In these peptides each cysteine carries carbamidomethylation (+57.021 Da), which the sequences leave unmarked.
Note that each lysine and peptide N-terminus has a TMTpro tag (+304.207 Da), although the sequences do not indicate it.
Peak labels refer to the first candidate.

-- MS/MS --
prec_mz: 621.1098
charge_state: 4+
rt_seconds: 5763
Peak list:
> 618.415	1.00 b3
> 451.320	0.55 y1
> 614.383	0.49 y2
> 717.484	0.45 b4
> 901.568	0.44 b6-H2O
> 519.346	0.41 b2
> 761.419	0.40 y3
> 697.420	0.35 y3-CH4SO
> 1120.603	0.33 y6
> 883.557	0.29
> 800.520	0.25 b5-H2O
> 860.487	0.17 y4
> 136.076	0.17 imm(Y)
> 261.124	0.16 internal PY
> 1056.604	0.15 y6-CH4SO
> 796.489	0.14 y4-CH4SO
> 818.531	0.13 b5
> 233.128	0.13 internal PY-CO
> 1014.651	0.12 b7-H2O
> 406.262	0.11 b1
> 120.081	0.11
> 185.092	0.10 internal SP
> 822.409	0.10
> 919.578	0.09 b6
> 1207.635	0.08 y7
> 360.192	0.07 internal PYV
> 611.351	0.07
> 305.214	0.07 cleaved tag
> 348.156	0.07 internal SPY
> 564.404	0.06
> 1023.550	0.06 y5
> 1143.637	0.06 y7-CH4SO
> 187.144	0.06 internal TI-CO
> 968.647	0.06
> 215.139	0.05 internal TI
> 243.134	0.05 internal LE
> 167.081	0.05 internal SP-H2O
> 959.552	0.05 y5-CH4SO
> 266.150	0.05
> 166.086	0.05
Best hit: TIVVTTILESPYVM(+15.99)YK
Reliability: very high
Modified residues: oxidation on M14; Elemental formula: C103[13C]14H191N19[15N]4O32S; Calculated monoisotopic mass: 2480.4097 Da; Error: +0.1 ppm; Share of listed intensity explained: 90%; Cleavages seen: 13 of 15; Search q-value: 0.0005; From protein: Glutamate receptor 3 (Gria3, P19492); Residues: 418-433; Order not fixed by the main ion series: I7-E9

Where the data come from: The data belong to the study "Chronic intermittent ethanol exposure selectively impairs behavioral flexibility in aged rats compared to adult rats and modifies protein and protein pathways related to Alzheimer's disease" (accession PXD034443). Species sampled: Rattus norvegicus. Sample details: material: hippocampus; time: aged (70 weeks old at start); tmt mix: ethanol gavage and water gavage rats; fraction: 5. Proteins were subjected to digestion with trypsin. These spectra were measured on Q Exactive HF.